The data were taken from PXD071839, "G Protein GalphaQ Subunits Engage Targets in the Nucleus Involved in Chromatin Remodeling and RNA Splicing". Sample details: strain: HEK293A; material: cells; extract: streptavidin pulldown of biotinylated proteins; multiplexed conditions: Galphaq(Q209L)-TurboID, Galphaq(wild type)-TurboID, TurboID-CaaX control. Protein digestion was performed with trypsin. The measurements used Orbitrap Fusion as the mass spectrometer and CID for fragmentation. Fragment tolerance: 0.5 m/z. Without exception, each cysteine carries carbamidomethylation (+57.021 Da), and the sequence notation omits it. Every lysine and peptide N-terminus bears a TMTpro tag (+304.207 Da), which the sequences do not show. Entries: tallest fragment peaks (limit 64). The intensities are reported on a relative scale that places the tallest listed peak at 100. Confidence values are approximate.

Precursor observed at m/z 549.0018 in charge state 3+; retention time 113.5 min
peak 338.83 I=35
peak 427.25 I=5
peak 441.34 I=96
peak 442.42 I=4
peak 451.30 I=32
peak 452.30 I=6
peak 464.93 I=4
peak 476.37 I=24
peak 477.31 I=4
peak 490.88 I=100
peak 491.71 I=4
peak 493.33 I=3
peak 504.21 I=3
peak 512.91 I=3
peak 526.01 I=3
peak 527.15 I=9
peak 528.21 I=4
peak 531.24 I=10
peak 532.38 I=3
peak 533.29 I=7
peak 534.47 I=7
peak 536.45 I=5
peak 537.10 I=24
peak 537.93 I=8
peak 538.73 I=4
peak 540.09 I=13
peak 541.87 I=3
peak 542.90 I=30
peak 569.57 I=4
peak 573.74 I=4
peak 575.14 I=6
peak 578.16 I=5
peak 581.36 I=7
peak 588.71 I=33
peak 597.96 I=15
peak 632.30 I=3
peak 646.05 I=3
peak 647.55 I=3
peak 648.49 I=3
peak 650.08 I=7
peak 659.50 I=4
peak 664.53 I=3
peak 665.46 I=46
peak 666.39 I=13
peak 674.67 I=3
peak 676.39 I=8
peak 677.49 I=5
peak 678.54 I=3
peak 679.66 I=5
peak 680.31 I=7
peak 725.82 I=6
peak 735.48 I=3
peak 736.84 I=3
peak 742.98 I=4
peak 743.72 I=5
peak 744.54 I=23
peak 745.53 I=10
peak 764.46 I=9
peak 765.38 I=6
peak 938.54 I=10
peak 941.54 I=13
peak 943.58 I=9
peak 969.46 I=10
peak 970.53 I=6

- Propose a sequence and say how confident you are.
  YLYHVLTK
Match confidence: good

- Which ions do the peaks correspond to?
  490.88 b5^2, 441.34 b4^2, 665.46 y3, 451.30 y1, 542.90 precursor-H2O^3, 744.54 b3, 597.96 b7^2, 666.39 y3 M+1, 745.53 b3 M+1, 764.46 y4, 581.36 b2, 452.30 y1 M+1

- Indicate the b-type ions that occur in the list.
  b2, b3, b4, b5 and b7.

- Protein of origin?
  Protein CLEC16A (CLEC16A, Q2KHT3), residues 28 to 35 (not unique: other genes encoding it, 1).

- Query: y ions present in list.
  y1, y3 and y4.